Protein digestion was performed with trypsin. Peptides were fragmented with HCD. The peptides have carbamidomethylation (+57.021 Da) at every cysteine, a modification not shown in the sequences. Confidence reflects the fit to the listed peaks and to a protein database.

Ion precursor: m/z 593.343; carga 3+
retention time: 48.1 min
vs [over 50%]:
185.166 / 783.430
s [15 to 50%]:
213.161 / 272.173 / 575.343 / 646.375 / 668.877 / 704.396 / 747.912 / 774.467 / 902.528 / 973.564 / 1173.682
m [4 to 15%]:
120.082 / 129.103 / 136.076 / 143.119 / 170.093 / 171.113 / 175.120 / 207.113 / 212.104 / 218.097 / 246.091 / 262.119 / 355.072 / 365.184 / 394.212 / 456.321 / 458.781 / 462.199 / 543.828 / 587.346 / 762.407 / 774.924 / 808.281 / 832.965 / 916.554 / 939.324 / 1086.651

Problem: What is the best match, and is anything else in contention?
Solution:
- LVASAYSIAQKAGMIVR, 99%

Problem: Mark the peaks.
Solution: imm. Y = 136.076; int. VA-28 = 143.119; int. VA = 171.113; y1 = 175.120; a2 = 185.166; b2 = 213.161; y10^2 = 543.828; y11^2 = 587.346; y6 = 646.375; y12^2 = 668.877; y13^2 = 704.396; y14^2 = 747.912; y7 = 774.467; y15-17^2 = 774.924; y15^2 = 783.430; y16^2 = 832.965; y8 = 902.528; y9 = 973.564; y10 = 1086.651; y11 = 1173.682

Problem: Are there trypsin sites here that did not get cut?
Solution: Missed after K11; count 1.

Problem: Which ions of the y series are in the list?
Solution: y1, y6, y7, y8, y9, y10, y11, y12, y13, y14, y15 and y16.

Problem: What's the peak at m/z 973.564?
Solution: That peak, m/z 973.564, is y9: the last 9 residues (AQKAGMIVR), charge 1+.

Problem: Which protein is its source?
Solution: 3'(2'),5'-bisphosphate nucleotidase 1 (BPNT1, O95861), residues 11 to 27.